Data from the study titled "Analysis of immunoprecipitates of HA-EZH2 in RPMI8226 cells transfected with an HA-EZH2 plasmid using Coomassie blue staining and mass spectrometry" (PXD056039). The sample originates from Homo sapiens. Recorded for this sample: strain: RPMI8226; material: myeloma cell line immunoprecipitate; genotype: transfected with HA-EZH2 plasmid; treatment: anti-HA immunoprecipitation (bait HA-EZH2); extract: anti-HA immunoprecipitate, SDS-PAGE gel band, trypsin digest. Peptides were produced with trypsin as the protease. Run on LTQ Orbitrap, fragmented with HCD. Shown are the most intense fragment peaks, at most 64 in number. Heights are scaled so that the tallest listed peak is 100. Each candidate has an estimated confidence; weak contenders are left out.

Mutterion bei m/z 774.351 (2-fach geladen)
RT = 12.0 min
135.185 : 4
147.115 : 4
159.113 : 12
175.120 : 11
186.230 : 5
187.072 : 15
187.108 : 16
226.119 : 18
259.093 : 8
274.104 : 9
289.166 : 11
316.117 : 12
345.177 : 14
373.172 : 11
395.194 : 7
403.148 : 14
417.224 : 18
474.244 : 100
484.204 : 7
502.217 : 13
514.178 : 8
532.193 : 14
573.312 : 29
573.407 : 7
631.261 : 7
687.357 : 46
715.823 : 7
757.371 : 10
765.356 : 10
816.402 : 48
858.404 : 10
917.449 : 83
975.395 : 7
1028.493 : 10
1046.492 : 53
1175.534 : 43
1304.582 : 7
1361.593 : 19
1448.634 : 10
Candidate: VSGEEETENVGGANR, firm, 99%
PTMs: none; Chemical formula: C60H98N20O28; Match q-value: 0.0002; Residues whose order the peaks leave open: G12-A13
Peak identities: 175.12: y1 | 289.17: y2 | 417.22: y4 | 474.24: y5 | 573.31: y6 | 687.36: y7 | 816.40: y8 | 917.45: y9 | 1046.49: y10 | 1175.53: y11 | 1304.58: y12 | 1361.59: y13 | 1448.63: y14 | 187.11: b2 | 373.17: b4 | 502.22: b5 | 631.26: b6 | 975.40: b9 | 226.12: b3-H2O | 484.20: b5-H2O | 159.11: a2 | 345.18: a4 | 765.36: prec-H2O^2+ | 187.07: internal-GE | 259.09: internal-EE | 274.10: internal-SGE | 316.12: internal-GEE | 403.15: internal-SGEE